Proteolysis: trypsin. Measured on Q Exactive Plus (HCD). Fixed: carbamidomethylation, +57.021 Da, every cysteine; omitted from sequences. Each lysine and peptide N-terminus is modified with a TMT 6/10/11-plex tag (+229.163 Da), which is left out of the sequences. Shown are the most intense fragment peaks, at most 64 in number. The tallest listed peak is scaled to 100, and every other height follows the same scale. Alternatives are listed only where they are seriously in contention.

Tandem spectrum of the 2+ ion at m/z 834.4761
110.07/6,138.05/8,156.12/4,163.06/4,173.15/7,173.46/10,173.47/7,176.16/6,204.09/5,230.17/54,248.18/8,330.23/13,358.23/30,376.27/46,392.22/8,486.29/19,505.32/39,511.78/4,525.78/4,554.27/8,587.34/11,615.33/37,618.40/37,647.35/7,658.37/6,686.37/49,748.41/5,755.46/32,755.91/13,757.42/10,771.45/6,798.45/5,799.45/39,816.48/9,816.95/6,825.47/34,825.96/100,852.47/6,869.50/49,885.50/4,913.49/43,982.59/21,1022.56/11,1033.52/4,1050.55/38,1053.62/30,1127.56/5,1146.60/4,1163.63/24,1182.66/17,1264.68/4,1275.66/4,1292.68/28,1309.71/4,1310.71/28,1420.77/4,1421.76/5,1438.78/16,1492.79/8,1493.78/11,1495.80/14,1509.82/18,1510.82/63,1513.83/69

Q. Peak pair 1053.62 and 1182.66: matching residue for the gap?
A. Observed difference: 129.04. Matching residue: glutamate (E). Residue mass: 129.04.

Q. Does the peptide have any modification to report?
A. No, none to report.

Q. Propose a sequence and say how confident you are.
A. QQEAINHLEK
Estimated confidence: 0.99
Other contenders: -

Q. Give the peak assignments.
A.
ion	m/z
immonium H	110.07
cleaved tag	230.17
a1+	330.23
b1+	358.23
y1+	376.27
b2+	486.29
y2+	505.32
b7++	525.78
a3+	587.34
b3+	615.33
y3+	618.40
y9-NH3++	647.35
a4+	658.37
b4+	686.37
y4+	755.46
a5+	771.45
b5+	799.45
parent-H2O++	825.47
parent-NH3++	825.96
y5-NH3+	852.47
y5+	869.50
a6+	885.50
b6+	913.49
y6+	982.59
a7+	1022.56
b7-NH3+	1033.52
b7+	1050.55
y7+	1053.62
b8-NH3+	1146.60
b8+	1163.63
y8+	1182.66
a9+	1264.68
b9-NH3+	1275.66
b9+	1292.68

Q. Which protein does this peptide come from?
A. Proteasome alpha-type subunits domain-containing protein (CTHT_0063920, G0SEJ0, Chaetomium thermophilum), residues 170 to 179.

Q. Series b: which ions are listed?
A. b1, b2, b3, b4, b5, b6, b7, b8 and b9.

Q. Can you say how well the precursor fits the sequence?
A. Calculated m/z: 834.4777; error: -1.9 ppm.

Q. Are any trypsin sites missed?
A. No missed sites.